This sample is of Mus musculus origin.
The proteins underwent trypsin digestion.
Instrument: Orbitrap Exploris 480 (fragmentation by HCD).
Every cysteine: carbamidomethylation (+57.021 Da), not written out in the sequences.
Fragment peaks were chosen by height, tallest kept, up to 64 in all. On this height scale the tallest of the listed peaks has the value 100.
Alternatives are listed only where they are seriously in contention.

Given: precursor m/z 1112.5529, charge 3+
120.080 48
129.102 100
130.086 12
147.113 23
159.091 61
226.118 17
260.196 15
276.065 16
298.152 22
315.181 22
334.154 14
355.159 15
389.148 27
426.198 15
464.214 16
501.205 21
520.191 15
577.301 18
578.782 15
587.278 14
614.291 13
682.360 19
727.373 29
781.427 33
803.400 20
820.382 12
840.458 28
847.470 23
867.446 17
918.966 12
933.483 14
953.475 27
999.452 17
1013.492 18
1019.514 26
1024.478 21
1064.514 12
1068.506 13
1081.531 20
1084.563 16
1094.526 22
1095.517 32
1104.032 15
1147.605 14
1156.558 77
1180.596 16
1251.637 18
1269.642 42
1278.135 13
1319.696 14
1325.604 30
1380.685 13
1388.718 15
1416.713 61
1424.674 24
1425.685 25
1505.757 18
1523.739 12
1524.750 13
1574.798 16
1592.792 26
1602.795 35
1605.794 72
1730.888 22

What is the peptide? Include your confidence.
NRDDLLLNSDIFWKPQEAVQGDVGSFMIK, probability 0.90

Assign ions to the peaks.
[(129.102, "y1-H2O"), (1156.558, "b10"), (1605.794, "y15"), (1416.713, "b12"), (159.091, "immonium W"), (120.080, "immonium F"), (1269.642, "b11"), (1602.795, "b13"), (781.427, "y7"), (727.373, "b6"), (840.458, "b7"), (953.475, "y9"), (147.113, "y1"), (1730.888, "b14"), (315.181, "int(WK)"), (501.205, "b4"), (803.400, "y15(2+)"), (1081.531, "y10"), (682.360, "y6"), (1251.637, "y12"), (226.118, "int(PQ)"), (867.446, "y16(2+)"), (1180.596, "y11"), (1574.798, "a13"), (578.782, "b10(2+)"), (1388.718, "a12"), (260.196, "y2"), (355.159, "int(PQE)"), (426.198, "int(PQEA)"), (334.154, "int(FW)"), (1278.135, "b22(2+)"), (1380.685, "y13"), (1524.750, "y27-NH3(2+)"), (614.291, "b5"), (130.086, "y1-NH3"), (1064.514, "y10-NH3")]

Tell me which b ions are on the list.
b4, b5, b6, b7, b10, b11, b12, b13, b14 and b22.

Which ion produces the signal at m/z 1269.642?
The peak at m/z 1269.642 is the ion b11, which here means the first 11 residues (NRDDLLLNSDI), charge 1+.

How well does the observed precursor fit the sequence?
Error -8.6 ppm vs. calculated m/z 1112.5625.

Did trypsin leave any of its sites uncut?
1, C-terminal to R2.